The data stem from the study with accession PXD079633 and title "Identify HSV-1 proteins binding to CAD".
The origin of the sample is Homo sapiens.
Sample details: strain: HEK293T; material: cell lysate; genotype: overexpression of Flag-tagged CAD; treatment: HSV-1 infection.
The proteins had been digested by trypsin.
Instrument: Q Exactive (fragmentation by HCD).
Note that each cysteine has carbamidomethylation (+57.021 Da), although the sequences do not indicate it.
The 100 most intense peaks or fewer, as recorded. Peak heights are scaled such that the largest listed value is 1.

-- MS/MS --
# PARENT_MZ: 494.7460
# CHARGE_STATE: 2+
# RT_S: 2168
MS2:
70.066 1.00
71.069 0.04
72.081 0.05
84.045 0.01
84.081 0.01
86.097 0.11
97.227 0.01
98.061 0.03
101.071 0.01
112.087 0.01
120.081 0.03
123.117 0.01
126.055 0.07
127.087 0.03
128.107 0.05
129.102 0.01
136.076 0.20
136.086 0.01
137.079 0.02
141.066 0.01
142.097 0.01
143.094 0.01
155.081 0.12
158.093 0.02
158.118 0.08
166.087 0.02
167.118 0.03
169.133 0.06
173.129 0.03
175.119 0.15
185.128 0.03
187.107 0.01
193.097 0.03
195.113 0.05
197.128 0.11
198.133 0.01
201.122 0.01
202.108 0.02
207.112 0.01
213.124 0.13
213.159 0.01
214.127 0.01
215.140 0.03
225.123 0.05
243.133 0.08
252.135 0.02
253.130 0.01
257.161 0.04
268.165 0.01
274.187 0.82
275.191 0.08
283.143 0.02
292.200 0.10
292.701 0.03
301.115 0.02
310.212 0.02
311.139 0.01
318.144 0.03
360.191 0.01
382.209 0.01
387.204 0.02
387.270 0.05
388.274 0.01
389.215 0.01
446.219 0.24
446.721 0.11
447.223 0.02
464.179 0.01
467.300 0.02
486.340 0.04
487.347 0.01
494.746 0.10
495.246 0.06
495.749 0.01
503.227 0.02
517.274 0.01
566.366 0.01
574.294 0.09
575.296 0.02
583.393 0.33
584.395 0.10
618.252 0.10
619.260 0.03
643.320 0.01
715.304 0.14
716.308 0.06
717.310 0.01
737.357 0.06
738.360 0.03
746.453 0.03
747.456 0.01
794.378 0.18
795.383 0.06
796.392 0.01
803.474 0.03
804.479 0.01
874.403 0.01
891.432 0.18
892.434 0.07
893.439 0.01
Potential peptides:
1. PPGYGQDVR, probability 0.99
Chemical formula: C43H65N13O14; Calculated mass: 987.4774 Da; Matched intensity: 69%; Bonds covered: 8 of 8; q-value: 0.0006; From protein: Multifunctional protein CAD (CAD, P27708); Protein's organism: Homo sapiens; Neutral mass: 987.477 Da; Peptide ends: one end was not made by the enzyme
Assigned peaks: 175.12: y1+ | 274.19: y2+ | 389.22: y3+ | 517.27: y4+ | 574.29: y5+ | 737.36: y6+ | 794.38: y7+ | 891.43: y8+ | 446.22: y8++ | 195.11: b2+ | 252.14: b3+ | 715.30: b7+ | 158.09: y1-NH3+ | 257.16: y2-NH3+ | 874.40: y8-NH3+ | 167.12: a2+ | 494.75: parent++ | 127.09: int(PG-CO) | 155.08: int(PG) | 301.12: int(GQD) | 318.14: int(PGY) | 464.18: int(YGQD) | 503.23: int(PGYGQ) | 618.25: int(PGYGQD) | 70.07: immonium P | 72.08: immonium V | 84.05: immonium Q-NH3 | 101.07: immonium Q | 112.09: immonium R-NH3 | 136.08: immonium Y | 71.07: immonium P isotope | 137.08: immonium Y isotope | 275.19: y2+ isotope | 446.72: y8++ isotope | 447.22: y8++ 2nd isotope | 495.25: parent++ isotope | 495.75: parent++ 2nd isotope | 575.30: y5+ isotope | 619.26: int(PGYGQD) isotope | 716.31: b7+ isotope | 717.31: b7+ 2nd isotope | 738.36: y6+ isotope | 795.38: y7+ isotope | 796.39: y7+ 2nd isotope | 892.43: y8+ isotope | 893.44: y8+ 2nd isotope